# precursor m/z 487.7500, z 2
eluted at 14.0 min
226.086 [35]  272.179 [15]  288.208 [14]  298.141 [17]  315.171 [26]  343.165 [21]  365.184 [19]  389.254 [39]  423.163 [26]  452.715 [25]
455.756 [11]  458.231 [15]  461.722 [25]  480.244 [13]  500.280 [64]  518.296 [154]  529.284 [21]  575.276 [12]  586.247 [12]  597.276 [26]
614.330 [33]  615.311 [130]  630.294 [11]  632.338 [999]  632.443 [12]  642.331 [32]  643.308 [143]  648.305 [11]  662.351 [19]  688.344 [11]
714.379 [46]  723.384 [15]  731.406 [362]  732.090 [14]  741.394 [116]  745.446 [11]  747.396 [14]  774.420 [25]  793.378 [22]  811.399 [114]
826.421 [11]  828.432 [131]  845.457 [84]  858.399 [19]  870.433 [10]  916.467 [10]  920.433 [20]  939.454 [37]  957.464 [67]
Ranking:
1. (+42.01)-SNVNETIR - 99%
Molecular formula: C39H67N13O16; Explained intensity: 69%; Cleavages seen: 6 of 7; Residues the ladder does not order: I7-R8
Fragment annotation: 226.086 b2-H2O | 288.208 y2 | 315.171 a3 | 343.165 b3 | 389.254 y3 | 458.231 internal-NETI | 500.280 y4-H2O | 518.296 y4 | 586.247 b5 | 614.330 y5-H2O | 615.311 y5-NH3 | 632.338 y5 | 714.379 y6-NH3 | 731.406 y6 | 828.432 y7-NH3 | 845.457 y7

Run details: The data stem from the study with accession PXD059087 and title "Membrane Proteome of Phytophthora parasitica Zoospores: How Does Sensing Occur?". Species of origin: Phytophthora nicotianae. The sample: material: zoospore flagella membrane fraction; time: zoospore stage; medium: V8 liquid medium, then 2% water agar for 7 days, zoospores released in water; extract: membrane-enriched (Mem-PER), SDS-PAGE gel band in-gel tryptic digest. The digestion used trypsin. Instrument: timsTOF Pro.